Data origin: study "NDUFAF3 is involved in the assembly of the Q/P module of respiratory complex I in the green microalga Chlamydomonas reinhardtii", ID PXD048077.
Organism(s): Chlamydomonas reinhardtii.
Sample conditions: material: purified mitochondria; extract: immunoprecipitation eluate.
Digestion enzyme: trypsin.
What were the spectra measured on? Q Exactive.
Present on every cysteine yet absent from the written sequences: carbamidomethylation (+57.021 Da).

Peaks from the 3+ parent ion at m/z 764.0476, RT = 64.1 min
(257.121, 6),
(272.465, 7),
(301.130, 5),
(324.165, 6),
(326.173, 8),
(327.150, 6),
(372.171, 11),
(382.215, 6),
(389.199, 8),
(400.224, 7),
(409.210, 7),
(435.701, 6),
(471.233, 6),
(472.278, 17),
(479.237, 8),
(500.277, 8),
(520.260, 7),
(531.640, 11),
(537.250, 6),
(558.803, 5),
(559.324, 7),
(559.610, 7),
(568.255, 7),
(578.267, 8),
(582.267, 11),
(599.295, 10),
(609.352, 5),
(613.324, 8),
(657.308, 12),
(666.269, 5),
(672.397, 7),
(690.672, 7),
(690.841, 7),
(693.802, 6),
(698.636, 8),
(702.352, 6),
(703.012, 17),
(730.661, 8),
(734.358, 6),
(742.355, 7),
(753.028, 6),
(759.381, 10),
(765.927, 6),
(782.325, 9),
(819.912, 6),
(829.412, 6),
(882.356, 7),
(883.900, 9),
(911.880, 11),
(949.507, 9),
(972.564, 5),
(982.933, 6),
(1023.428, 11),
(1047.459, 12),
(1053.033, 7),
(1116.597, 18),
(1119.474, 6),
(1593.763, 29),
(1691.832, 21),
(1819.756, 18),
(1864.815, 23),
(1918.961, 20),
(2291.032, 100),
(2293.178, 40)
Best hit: ANWQVVNCTTPANYFHVLR
Confidence in the match: uncertain
Precursor neutral mass: 2289.121 Da
Peak assignments:
m/z 372.171: b3
m/z 558.803: y9^2+
m/z 582.267: b5-NH3
m/z 599.295: b5
m/z 702.352: y17^3+
m/z 1053.033: y17^2+
m/z 1116.597: y9
m/z 1691.832: y14
m/z 1918.961: y16